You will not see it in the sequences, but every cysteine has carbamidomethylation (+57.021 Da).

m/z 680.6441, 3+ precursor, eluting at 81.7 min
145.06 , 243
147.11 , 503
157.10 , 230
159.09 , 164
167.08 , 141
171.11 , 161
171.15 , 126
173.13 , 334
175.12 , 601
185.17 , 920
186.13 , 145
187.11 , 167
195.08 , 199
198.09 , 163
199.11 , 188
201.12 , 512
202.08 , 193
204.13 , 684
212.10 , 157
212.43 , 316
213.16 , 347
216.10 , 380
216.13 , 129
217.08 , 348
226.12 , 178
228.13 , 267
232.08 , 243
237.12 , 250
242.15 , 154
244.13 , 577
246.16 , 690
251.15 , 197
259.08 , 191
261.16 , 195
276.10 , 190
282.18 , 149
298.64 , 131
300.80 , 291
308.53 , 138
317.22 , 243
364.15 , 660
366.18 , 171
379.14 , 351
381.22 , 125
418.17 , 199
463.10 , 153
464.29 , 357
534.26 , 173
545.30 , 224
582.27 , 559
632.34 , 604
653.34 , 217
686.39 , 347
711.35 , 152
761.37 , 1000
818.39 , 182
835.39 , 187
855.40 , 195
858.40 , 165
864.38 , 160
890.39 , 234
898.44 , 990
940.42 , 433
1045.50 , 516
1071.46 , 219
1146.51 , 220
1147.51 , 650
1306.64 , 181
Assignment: SGVQM(ox)NTNFFHESGLEAR [firm]
Mass error: -3.0 ppm
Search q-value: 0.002
Organism: Rattus norvegicus
What each peak is: b2 145.06, y1 175.12, a3 216.13, b3-18 226.12, b3 244.13, y2 246.16, y5 545.30, y6 632.34, y7 761.37, y15-17^2 890.39, y8 898.44, y9 1045.50, y11 1306.64

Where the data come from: Sample: Rattus norvegicus. Sample conditions: strain: Sprague-Dawley; material: liver; treatment: none (standard diet alone); dose: 0 mg/kg body weight; medium: standard diet; time: 12 weeks. Protease for the digest: trypsin. Data were collected with HCD fragmentation on Q Exactive.